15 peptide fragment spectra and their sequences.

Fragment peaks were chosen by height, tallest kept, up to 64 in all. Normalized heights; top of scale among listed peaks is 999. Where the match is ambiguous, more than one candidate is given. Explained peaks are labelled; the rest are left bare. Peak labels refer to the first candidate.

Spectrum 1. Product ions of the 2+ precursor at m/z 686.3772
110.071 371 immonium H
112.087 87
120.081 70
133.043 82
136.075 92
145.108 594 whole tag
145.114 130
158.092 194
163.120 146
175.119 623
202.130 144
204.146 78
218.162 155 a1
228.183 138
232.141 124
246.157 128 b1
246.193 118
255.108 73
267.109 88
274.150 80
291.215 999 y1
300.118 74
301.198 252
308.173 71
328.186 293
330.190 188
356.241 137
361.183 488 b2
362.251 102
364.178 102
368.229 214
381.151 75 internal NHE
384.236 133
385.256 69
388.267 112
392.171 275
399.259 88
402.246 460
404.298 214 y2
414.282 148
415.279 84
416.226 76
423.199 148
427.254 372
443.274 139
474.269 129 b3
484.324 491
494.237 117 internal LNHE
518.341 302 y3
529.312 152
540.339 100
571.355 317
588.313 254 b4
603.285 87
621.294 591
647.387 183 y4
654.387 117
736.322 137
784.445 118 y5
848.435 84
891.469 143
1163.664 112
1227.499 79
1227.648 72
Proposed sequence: [+144.1021]-TDLNHENLK[+144.1021]
ID confidence: 99%
Mods: an iTRAQ 4-plex tag on the N-terminus and an iTRAQ 4-plex tag on K9
Chemical formula: C53[13C]6H98N16[15N]2O19
Backbone bonds with an ion: 8 of 8
Source protein: Creatine kinase M-type (Ckm, P07310)
Order not fixed by the main ion series: none

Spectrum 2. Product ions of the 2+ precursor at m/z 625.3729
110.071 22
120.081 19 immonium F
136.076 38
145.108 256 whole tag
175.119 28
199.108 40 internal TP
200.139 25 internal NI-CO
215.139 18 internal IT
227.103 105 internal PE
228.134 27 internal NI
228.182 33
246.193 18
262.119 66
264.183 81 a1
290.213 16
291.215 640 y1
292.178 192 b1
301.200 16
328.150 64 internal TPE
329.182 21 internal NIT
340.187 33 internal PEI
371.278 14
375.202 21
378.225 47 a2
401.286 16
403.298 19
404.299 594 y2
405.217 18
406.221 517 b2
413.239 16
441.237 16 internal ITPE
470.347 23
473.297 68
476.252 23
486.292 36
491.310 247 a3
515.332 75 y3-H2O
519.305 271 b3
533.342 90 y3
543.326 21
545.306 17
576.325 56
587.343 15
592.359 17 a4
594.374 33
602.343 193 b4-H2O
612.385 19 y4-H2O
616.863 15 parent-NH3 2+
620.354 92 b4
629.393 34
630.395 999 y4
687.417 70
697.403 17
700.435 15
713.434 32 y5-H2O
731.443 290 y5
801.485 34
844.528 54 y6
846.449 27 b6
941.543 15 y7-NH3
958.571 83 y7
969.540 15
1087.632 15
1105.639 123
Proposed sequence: [+144.1021]-FNITPEIK[+144.1021]
ID confidence: 99%
Mods: an iTRAQ 4-plex tag on the N-terminus and an iTRAQ 4-plex tag on K8
Chemical formula: C53[13C]6H96N12[15N]2O15
Backbone bonds with an ion: 7 of 7
Source protein: Carnitine O-acetyltransferase (Crat, P47934)
Order not fixed by the main ion series: none

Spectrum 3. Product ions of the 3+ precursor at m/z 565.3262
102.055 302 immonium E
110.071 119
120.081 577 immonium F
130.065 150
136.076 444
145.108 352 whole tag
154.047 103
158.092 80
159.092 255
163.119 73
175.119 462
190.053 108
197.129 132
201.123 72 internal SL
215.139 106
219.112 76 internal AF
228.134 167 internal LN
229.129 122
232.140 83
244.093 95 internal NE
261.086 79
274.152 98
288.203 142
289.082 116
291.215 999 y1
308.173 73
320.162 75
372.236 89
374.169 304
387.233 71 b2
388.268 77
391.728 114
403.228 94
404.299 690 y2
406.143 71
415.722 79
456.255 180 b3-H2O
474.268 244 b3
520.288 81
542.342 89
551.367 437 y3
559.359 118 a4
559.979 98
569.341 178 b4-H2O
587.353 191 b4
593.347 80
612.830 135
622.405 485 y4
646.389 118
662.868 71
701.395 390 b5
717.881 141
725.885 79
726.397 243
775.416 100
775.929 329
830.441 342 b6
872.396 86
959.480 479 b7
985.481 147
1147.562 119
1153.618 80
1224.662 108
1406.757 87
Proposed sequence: [+144.1021]-IESLNEEIAFLK[+144.1021]
ID confidence: 98%
Mods: an iTRAQ 4-plex tag on the N-terminus and an iTRAQ 4-plex tag on K12
Chemical formula: C72[13C]6H128N16[15N]2O23
Backbone bonds with an ion: 10 of 11
Source protein: Desmin (Des, P31001)
Order not fixed by the main ion series: I1-E2

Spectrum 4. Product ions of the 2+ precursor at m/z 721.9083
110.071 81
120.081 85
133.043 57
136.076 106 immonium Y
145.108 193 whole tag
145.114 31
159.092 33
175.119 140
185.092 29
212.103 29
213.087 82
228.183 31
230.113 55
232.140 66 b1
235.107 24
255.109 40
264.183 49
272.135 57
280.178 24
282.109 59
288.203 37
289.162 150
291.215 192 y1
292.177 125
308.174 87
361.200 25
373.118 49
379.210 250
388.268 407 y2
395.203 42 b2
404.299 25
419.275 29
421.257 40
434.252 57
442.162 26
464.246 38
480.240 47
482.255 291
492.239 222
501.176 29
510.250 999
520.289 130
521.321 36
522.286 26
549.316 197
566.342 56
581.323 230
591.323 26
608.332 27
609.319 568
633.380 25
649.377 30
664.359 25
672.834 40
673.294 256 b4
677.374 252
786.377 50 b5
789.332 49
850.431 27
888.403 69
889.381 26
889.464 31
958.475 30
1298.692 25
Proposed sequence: [+144.1021]-SYYDILGVPK[+144.1021]
ID confidence: 99%
Mods: an iTRAQ 4-plex tag on the N-terminus and an iTRAQ 4-plex tag on K10
Chemical formula: C63[13C]6H107N13[15N]2O18
Backbone bonds with an ion: 6 of 9
Source protein: DnaJ homolog subfamily B member 9 (Dnajb9, Q9QYI6)
Order not fixed by the main ion series: Y3-D4, L6-V8

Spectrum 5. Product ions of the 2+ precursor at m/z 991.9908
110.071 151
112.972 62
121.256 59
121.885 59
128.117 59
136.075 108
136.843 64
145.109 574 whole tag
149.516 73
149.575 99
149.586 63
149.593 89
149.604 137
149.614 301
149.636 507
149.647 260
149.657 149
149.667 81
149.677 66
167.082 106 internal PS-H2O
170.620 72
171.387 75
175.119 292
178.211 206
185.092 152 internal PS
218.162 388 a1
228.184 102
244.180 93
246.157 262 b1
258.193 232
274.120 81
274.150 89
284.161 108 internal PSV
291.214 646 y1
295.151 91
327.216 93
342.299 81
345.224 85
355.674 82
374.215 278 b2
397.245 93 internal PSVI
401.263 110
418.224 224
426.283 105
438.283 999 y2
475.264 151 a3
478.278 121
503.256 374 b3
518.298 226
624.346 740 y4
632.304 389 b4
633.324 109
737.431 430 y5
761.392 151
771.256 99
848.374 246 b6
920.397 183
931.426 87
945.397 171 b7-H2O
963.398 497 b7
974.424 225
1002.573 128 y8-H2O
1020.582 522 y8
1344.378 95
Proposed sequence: [+144.1021]-TQEETDDPSVIGEFK[+144.1021]
ID confidence: 99%
Mods: an iTRAQ 4-plex tag on the N-terminus and an iTRAQ 4-plex tag on K15
Chemical formula: C80[13C]6H135N19[15N]2O32
Backbone bonds with an ion: 10 of 14
Source protein: Dysferlin (Dysf, Q9ESD7)
Order not fixed by the main ion series: T5-D6, P8-V10, G12-E13

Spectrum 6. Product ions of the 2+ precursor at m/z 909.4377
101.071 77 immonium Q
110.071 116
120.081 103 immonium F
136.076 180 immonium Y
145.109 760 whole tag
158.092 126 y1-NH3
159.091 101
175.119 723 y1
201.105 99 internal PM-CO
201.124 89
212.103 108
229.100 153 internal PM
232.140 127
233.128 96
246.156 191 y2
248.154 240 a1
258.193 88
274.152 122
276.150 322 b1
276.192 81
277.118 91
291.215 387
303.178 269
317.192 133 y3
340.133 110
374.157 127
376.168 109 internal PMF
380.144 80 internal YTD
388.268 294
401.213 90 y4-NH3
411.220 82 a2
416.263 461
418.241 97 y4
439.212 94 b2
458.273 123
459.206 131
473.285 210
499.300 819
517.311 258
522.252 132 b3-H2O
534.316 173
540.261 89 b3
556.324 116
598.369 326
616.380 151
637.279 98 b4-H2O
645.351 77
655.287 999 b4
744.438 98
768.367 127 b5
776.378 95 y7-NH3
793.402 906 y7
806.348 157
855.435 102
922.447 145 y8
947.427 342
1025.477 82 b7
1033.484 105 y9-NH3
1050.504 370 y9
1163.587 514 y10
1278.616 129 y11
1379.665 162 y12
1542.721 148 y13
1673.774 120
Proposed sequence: [+144.1021]-MYTDIQEPMFTAAR
ID confidence: 99%
Mods: an iTRAQ 4-plex tag on the N-terminus
Chemical formula: C77[13C]3H124N19[15N]O24S2
Backbone bonds with an ion: 11 of 13
Source protein: Ubiquilin-4 (Ubqln4, Q99NB8)
Order not fixed by the main ion series: P8-F10

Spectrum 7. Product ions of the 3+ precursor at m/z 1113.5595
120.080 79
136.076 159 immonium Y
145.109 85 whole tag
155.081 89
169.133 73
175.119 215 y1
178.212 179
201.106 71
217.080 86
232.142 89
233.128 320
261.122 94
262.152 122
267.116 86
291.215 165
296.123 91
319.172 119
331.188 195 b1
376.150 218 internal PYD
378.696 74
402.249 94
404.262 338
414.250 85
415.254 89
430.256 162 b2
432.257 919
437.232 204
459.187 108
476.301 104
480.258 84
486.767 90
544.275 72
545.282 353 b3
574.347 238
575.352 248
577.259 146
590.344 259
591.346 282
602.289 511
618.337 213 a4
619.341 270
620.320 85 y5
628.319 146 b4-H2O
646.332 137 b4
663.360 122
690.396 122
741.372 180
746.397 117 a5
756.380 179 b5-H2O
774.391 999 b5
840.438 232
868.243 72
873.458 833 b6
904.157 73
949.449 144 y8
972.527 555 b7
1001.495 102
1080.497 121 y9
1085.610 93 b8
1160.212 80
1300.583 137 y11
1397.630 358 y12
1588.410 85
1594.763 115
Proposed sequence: [+144.1021]-WVDTQVVLALPYDTPVPGYMNNTVNTMR
ID confidence: 99%
Mods: an iTRAQ 4-plex tag on the N-terminus
Chemical formula: C147[13C]3H232N37[15N]O44S2
Backbone bonds with an ion: 14 of 27
Source protein: Glycogen phosphorylase, liver form (Pygl, Q9ET01)
Order not fixed by the main ion series: A9-V16, G18-Y19, N21-T23, V24-M27

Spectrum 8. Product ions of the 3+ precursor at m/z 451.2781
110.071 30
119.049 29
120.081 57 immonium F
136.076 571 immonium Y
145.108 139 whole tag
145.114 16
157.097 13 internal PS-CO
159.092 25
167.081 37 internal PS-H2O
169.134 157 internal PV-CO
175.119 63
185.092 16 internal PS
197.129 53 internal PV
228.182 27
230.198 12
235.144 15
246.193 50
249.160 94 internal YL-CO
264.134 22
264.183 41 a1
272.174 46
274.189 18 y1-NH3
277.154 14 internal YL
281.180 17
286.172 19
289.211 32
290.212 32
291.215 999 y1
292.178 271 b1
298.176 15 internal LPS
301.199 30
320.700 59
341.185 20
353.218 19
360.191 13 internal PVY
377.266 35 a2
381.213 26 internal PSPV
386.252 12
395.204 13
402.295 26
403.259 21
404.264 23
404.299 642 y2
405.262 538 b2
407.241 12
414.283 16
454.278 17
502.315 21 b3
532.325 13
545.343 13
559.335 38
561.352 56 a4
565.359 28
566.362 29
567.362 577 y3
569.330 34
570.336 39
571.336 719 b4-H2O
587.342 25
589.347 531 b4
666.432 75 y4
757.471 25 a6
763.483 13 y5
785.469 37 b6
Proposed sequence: [+144.1021]-FLPSPVYLK[+144.1021]
ID confidence: 99%
Mods: an iTRAQ 4-plex tag on the N-terminus and an iTRAQ 4-plex tag on K9
Chemical formula: C62[13C]6H106N12[15N]2O14
Backbone bonds with an ion: 8 of 8
Source protein: Glutathione S-transferase Mu 6 (Gstm6, O35660)
Order not fixed by the main ion series: none

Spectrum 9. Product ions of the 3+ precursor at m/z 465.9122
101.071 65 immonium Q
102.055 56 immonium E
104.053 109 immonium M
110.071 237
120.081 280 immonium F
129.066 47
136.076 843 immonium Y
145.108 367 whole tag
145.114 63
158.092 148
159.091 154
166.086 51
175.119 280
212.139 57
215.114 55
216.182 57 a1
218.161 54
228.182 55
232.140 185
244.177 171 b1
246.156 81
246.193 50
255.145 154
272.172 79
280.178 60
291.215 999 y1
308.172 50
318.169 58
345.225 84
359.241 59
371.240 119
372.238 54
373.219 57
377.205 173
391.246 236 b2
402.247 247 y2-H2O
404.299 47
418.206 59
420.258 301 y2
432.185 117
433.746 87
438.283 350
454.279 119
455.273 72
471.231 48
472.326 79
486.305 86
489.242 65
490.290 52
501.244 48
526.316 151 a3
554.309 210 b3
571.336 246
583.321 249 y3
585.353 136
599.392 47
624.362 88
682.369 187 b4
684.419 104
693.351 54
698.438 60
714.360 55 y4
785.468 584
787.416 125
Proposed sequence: [+144.1021]-VFYQMYEK[+144.1021]
ID confidence: 99%
Mods: an iTRAQ 4-plex tag on the N-terminus and an iTRAQ 4-plex tag on K8
Chemical formula: C61[13C]6H98N12[15N]2O16S
Backbone bonds with an ion: 7 of 7
Source protein: Isoleucine--tRNA ligase, mitochondrial (Iars2, Q8BIJ6)
Order not fixed by the main ion series: none

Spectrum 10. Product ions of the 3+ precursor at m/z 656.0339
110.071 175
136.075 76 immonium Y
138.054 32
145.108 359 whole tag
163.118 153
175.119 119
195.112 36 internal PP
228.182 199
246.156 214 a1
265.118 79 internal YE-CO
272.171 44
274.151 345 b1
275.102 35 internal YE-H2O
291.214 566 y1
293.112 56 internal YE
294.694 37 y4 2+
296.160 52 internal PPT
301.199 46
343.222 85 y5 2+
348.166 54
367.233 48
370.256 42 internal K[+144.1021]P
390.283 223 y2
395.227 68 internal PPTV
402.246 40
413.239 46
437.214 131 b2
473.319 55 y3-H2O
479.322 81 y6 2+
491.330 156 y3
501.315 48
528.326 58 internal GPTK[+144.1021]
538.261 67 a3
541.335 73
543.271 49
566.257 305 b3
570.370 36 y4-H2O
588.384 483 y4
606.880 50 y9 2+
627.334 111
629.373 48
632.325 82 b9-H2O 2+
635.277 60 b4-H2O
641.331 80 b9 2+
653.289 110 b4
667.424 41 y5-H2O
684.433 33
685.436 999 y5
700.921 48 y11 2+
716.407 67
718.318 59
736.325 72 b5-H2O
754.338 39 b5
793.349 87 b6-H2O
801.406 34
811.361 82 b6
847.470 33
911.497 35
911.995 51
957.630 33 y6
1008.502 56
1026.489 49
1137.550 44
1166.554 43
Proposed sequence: [+144.1021]-EYESTGPTK[+144.1021]PPTVK[+144.1021]
ID confidence: 99%
Mods: an iTRAQ 4-plex tag on the N-terminus, an iTRAQ 4-plex tag on K9 and an iTRAQ 4-plex tag on K14
Chemical formula: C80[13C]9H144N19[15N]3O27
Backbone bonds with an ion: 12 of 13
Source protein: Inactive ribonuclease-like protein 9 (Rnase9, P60154)
Order not fixed by the main ion series: P7-T8

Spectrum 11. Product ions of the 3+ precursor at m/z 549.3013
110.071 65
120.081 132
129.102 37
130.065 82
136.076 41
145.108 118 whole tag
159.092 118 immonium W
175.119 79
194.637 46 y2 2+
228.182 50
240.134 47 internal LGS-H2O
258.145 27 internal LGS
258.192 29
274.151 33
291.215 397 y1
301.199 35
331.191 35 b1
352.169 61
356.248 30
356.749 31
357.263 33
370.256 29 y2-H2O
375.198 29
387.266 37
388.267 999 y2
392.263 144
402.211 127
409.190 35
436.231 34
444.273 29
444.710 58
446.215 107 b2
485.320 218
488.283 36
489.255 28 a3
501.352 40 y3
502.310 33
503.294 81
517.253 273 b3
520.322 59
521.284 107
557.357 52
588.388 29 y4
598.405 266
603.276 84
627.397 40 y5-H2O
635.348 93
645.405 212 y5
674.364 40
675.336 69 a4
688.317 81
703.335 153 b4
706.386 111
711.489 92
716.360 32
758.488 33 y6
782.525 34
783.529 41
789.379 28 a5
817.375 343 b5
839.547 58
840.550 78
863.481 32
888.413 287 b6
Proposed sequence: [+144.1021]-WDAWNALGSLPK[+144.1021]
ID confidence: 99%
Mods: an iTRAQ 4-plex tag on the N-terminus and an iTRAQ 4-plex tag on K12
Chemical formula: C72[13C]6H116N18[15N]2O19
Backbone bonds with an ion: 11 of 11
Source protein: Enoyl-CoA delta isomerase 2 (Eci2, Q9WUR2)
Order not fixed by the main ion series: none

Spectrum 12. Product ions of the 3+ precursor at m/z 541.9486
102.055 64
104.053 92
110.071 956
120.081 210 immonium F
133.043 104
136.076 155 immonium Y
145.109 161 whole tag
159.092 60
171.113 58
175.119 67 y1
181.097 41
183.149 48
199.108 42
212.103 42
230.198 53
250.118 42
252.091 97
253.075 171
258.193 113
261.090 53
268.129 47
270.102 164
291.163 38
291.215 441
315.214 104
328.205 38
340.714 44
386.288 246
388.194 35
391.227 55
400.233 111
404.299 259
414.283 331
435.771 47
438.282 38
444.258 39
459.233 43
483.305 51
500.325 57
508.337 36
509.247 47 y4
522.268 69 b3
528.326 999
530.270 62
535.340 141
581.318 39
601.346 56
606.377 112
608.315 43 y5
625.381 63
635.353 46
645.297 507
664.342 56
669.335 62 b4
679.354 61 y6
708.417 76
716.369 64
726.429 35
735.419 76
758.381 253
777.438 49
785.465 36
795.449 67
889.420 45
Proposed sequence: [+144.1021]-DYVFYLAVGNYR
ID confidence: 90%
Mods: an iTRAQ 4-plex tag on the N-terminus
Chemical formula: C75[13C]3H110N17[15N]O20
Backbone bonds with an ion: 6 of 11
Source protein: Mitochondrial fission 1 protein (Fis1, Q9CQ92)
Order not fixed by the main ion series: D1-V3, Y5-L6, G9-Y11

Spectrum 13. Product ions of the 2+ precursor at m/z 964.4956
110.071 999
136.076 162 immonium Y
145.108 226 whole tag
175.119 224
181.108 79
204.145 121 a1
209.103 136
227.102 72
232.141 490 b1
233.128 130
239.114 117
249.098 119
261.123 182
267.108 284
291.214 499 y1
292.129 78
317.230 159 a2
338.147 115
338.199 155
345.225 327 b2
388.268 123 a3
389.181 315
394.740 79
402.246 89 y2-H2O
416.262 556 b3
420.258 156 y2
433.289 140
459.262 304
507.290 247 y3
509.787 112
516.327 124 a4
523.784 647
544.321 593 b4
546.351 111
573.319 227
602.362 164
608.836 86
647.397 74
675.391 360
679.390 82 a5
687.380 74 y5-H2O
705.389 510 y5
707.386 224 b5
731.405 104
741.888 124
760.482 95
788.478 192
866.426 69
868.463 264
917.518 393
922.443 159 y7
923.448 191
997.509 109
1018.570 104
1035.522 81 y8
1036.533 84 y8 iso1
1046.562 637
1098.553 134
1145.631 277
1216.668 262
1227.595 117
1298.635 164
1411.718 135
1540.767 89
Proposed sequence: [+144.1021]-SIAQYWLGC[+57.0215]PTSEK[+144.1021]
ID confidence: 99%
Mods: an iTRAQ 4-plex tag on the N-terminus, carbamidomethylation on C9 and an iTRAQ 4-plex tag on K14
Chemical formula: C81[13C]6H134N20[15N]2O25S
Backbone bonds with an ion: 11 of 13
Source protein: Vitronectin (Vtn, P29788)
Order not fixed by the main ion series: G8-C9, P10-T11

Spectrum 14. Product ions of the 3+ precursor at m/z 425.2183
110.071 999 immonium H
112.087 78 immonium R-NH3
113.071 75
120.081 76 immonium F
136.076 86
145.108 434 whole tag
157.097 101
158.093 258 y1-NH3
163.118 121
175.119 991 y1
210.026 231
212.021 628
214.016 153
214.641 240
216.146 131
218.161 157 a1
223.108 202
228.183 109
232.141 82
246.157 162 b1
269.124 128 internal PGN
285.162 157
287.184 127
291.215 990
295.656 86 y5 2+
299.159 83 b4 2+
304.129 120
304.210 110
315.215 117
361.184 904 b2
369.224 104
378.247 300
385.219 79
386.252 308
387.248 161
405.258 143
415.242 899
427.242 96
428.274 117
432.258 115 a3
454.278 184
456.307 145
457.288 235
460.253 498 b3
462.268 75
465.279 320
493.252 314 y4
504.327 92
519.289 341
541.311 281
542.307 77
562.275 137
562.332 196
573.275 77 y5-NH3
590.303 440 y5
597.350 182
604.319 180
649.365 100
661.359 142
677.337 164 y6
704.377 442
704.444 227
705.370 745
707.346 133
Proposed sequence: [+144.1021]-TDVHSPGNFR
ID confidence: 99%
Mods: an iTRAQ 4-plex tag on the N-terminus
Chemical formula: C52[13C]3H84N17[15N]O17
Backbone bonds with an ion: 7 of 9
Source protein: Neprilysin (Mme, Q61391)
Order not fixed by the main ion series: G7-F9

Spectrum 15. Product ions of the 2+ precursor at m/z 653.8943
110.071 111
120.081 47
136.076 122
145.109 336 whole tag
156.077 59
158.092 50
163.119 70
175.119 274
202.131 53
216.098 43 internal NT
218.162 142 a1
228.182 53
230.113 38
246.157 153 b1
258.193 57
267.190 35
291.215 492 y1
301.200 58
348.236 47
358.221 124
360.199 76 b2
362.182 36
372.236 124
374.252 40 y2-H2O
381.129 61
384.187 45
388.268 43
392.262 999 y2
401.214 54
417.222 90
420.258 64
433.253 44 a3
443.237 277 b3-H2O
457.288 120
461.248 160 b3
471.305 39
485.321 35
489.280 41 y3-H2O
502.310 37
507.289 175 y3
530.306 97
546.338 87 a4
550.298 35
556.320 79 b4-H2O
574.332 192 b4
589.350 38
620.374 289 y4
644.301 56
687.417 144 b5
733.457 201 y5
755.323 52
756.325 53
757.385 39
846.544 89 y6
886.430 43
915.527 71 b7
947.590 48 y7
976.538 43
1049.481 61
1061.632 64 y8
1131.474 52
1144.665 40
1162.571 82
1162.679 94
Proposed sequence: [+144.1021]-TNTLLLDTK[+144.1021]
ID confidence: 99%
Mods: an iTRAQ 4-plex tag on the N-terminus and an iTRAQ 4-plex tag on K9
Chemical formula: C52[13C]6H103N13[15N]2O18
Backbone bonds with an ion: 8 of 8
Source protein: Tektin-2 (Tekt2, Q922G7)
Order not fixed by the main ion series: none

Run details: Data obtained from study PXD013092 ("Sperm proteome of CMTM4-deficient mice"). Derived from Mus musculus. The sample: material: sperm; itraq mix: Cmtm4 knockout and wild type. Protein digestion was performed with trypsin. The data come from Q Exactive.